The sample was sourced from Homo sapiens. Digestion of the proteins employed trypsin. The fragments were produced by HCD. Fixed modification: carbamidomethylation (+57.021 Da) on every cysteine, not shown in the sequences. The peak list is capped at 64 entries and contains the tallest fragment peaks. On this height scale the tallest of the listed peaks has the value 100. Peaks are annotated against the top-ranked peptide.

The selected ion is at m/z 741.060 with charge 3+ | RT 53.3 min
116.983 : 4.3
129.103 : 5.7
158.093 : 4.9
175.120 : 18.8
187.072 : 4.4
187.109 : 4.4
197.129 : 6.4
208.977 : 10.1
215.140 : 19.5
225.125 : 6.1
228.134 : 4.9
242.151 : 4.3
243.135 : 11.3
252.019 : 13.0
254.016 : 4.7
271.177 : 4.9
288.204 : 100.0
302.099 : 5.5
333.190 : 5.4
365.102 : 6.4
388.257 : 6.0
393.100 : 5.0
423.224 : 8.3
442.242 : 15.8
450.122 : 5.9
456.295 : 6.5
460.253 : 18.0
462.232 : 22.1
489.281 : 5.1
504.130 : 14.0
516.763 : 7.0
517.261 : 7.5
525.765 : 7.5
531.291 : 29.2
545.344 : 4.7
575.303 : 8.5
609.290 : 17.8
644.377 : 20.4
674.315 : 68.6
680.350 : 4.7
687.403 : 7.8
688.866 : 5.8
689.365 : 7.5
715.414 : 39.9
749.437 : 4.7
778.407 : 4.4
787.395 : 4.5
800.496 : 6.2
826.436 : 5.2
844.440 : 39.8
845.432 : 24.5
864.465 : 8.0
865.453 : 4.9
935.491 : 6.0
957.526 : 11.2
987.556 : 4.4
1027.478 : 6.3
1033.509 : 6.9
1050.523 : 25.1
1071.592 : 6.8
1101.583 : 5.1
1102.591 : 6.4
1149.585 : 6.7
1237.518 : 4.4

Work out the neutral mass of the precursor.
By the relation M = (m/z − 1.00728) × 3, M is 2220.158 Da.

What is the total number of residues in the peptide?
A total of 21 residues.

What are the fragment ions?
175.120: y1 +R; 288.204: y2 +L; 460.253: y4 +GD; 531.291: y5 +A; 644.377: y6 +I; 715.414: y7 +A; 1071.592: y10 +NLE; 865.453: b8; 689.365: b13^2+; 158.093: y1-17; 271.177: y2-17; 442.242: y4-18; 1033.509: b10-18; 680.350: b13-18^2+; 187.072: internal-DA; 215.140: internal-LE-28; 225.125: internal-LE-18; 228.134: internal-NL; 242.151: internal-IAG; 243.135: internal-LE; 302.099: internal-DAD; 423.224: internal-PPLD; 609.290: internal-PPLDAD

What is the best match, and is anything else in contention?
1) (+42.01)-NGTKPPLDADVNLEAIAGDLR, highly likely, 95%

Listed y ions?
y1, y2, y4, y5, y6, y7 and y10.

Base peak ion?
m/z: 288.204 | Ion: y2 | Description: the last 2 residues (LR), charge 1+

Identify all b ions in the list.
b8 and b13.